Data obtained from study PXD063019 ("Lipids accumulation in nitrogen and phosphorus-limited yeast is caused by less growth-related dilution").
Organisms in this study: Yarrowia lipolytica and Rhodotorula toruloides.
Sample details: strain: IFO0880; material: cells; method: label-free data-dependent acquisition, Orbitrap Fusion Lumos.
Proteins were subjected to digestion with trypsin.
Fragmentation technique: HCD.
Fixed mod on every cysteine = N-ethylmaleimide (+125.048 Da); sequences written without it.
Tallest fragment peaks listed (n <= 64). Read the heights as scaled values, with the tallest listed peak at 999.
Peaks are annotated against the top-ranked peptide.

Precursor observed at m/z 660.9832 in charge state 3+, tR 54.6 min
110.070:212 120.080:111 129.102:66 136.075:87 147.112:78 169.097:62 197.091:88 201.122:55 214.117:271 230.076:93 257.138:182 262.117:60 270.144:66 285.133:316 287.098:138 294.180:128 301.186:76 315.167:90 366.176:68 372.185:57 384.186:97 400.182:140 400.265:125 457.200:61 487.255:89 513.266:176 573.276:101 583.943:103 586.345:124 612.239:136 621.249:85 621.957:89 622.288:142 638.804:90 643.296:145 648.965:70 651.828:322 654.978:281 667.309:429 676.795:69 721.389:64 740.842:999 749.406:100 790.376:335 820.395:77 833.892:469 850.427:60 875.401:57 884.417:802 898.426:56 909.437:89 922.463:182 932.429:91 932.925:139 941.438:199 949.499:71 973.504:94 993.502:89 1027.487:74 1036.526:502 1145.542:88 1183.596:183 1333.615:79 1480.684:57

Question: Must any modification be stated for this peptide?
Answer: No, none to report.

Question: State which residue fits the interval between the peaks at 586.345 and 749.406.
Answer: They sit 163.061 apart, and that matches tyrosine (Y) (residue mass 163.063).

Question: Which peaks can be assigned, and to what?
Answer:
147.112  y1 +K
400.265  y3 +PR
586.345  y4 +W
749.406  y5 +Y
973.504  y7 +SH
487.255  y7(2+)
1145.542  y9 +GD
573.276  y9(2+)
638.804  y10(2+) +M
1333.615  y11 +G
667.309  y11(2+)
1480.684  y12 +F
740.842  y12(2+)
790.376  y13(2+) +V
833.892  y14(2+) +S
884.417  y15(2+) +T
941.438  y16(2+) +N
214.117  b2 +VN
315.167  b3 +T
129.102  y1-18
932.429  y16-18(2+)
932.925  y16-17(2+)
197.091  b2-17
384.186  b4-18
875.401  b9-18
654.978  precursor-18(3+)
110.070  imm. H
120.080  imm. F
136.075  imm. Y

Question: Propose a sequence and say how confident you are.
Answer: VNTSVFGMGDSHYWPRK [0.99]